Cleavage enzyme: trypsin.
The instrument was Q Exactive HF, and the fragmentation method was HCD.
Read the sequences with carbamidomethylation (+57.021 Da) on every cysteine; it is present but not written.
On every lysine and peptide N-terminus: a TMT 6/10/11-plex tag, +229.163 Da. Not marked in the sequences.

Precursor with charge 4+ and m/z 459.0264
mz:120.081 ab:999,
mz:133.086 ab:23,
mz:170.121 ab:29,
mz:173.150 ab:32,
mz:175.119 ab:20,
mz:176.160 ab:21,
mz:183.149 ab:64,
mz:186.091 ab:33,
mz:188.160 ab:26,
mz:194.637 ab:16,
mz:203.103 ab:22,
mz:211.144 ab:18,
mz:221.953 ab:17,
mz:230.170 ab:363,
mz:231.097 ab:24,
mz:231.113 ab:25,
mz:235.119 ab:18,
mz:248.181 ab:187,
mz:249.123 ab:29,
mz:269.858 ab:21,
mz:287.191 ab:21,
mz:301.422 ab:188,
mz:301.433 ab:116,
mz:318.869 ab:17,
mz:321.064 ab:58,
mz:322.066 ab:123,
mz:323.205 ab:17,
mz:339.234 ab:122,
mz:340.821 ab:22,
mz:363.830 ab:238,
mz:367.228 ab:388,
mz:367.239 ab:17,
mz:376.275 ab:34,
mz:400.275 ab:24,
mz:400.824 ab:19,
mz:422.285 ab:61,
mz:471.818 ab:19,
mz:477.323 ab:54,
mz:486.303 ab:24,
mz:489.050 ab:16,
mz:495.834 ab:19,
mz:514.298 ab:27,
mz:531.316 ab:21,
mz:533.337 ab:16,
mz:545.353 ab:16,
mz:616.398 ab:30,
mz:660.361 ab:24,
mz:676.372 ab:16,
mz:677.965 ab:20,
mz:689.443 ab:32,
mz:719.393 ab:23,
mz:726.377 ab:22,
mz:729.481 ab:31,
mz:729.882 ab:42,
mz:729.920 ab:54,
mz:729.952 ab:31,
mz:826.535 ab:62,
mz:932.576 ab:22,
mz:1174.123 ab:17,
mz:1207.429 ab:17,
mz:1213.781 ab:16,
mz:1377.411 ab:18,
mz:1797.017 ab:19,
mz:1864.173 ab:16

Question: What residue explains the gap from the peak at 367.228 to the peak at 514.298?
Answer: With a residue mass of 147.068, phenylalanine (F) matches the gap of 147.070.

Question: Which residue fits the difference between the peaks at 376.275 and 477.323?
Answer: The separation is 101.048, consistent with threonine (T) at residue mass 101.048.

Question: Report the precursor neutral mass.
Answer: The calculation (m/z − 1.00728) × 4 returns 1832.076 Da.

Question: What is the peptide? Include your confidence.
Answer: HFTEFVPLRTK
Estimated confidence: secure, 99%

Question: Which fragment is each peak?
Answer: {"120.081": "immonium F", "183.149": "int PL-CO", "203.103": "int TE-CO", "211.144": "int PL", "230.170": "intact tag", "231.097": "int TE", "231.113": "int FT-H2O", "249.123": "int FT", "339.234": "a1", "367.228": "b1", "376.275": "y1", "422.285": "y5²⁺", "471.818": "y6²⁺", "477.323": "y2", "486.303": "a2", "514.298": "b2", "545.353": "y7²⁺", "616.398": "y3-NH3", "726.377": "b4-H2O", "729.481": "y4-NH3", "826.535": "y5-NH3"}

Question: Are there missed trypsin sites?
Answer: Number missed: 1, directly after R9.

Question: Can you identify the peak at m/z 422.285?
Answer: The ion y5²⁺ accounts for m/z 422.285: the last 5 residues (PLRTK), charge 2+.